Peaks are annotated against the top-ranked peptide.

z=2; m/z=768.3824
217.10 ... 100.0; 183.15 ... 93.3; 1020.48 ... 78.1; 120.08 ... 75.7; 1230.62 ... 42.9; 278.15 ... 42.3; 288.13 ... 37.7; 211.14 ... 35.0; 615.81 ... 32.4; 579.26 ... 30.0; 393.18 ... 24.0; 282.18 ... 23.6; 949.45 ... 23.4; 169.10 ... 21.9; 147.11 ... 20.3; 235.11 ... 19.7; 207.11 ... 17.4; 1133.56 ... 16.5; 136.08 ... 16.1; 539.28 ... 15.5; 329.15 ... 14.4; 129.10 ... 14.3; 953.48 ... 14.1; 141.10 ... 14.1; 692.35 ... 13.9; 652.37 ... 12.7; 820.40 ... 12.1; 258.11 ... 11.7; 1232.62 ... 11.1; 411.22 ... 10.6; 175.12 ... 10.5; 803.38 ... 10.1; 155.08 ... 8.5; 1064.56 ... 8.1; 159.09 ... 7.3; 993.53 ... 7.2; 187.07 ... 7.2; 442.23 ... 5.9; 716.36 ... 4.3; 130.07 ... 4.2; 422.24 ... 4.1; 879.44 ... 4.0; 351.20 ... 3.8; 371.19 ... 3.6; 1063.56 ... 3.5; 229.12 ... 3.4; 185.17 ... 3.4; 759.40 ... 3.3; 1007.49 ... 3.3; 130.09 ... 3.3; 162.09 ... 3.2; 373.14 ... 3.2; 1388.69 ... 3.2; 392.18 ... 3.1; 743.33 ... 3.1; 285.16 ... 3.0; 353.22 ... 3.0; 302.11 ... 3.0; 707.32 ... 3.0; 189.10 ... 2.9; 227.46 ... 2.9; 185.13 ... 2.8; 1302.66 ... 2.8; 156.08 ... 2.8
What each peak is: immonium F = 120.08, y1-H2O = 129.10, y1-NH3 = 130.09, internal AP-CO = 141.10, y1 = 147.11, immonium W = 159.09, internal AP = 169.10, internal PI-CO = 183.15, internal IA = 185.13, a2 = 207.11, internal PI = 211.14, b2-H2O = 217.10, b2 = 235.11, internal EQ = 258.11, y2 = 278.15, internal API = 282.18, b3-H2O = 288.13, internal WD = 302.11, internal AEQ = 329.15, internal APIA = 353.22, internal EQI = 371.19, y3 = 393.18, internal PIAE = 411.22, internal IAEQ = 442.23, internal PIAEQ = 539.28, y4 = 579.26, y10++ = 615.81, internal PIAEQI = 652.37, y5 = 692.35, b7 = 716.36, y6-NH3 = 803.38, y6 = 820.40, y7 = 949.45, y8 = 1020.48, y9 = 1133.56, y10 = 1230.62, y12 = 1388.69
Assignment: FSAPIAEQIWDMK 99%
Chemical formula: C71H106N16O20S; Theoretical neutral mass: 1534.7490 Da; Error: +0.8 ppm; Bonds covered: 12 of 12; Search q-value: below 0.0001; Protein match: Vitamin B12-dependent ribonucleotide reductase (Pden_0951, A1B0L8); Location: 4-16; Protein's organism: Paracoccus denitrificans; Stretches of unproven order: none

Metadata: This sample is of Paracoccus denitrificans PD1222 origin. The sample: strain: PD1222; material: cells; time: mid-exponential phase; extract: SDS lysate, tryptic peptides (SP3). The proteins underwent trypsin digestion. For these measurements the instrument was Q Exactive.